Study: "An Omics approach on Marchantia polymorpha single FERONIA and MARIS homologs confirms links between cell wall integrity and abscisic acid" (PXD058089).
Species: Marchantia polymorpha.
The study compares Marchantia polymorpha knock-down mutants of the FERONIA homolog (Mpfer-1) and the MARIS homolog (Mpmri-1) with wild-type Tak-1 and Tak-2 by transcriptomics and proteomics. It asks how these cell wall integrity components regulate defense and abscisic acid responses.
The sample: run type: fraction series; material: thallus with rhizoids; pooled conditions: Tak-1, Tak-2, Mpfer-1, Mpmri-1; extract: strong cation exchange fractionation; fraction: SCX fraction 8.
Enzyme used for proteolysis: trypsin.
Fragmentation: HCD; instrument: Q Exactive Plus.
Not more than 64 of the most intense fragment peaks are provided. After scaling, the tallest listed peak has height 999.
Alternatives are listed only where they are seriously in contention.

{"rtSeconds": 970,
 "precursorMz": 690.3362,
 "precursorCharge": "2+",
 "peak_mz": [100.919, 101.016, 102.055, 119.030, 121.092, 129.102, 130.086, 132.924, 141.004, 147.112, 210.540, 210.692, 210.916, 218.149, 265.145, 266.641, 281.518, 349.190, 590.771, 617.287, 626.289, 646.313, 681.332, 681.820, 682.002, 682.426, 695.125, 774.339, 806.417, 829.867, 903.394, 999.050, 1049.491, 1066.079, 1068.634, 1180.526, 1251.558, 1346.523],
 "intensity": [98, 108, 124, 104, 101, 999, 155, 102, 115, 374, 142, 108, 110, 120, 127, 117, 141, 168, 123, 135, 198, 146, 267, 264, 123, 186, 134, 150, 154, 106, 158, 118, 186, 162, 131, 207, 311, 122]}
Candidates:
  KAMNEAEKEMAK [high]
Modified residues: none
Formula: C56H98N16O20S2
Monoisotopic mass: 1378.6585 Da
Matched intensity: 59%
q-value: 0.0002
From protein: Uncharacterized protein (AXG93_2269s1110, A0A176VIP7)
Protein's organism: Marchantia polymorpha
Stretches of unproven order: N4-E5, A6-E7, K8-E9
Fragment assignments:
- Imm-E, 102.055
- y1-18, 129.102
- y1-17, 130.086
- y1, 147.112
- y2, 218.149
- y3, 349.190
- y10^2, 590.771
- b11^2, 617.287
- y11^2, 626.289
- prec-18^2, 681.332
- prec-17^2, 681.820
- b7, 774.339
- y7, 806.417
- y9, 1049.491
- y10, 1180.526
- y11, 1251.558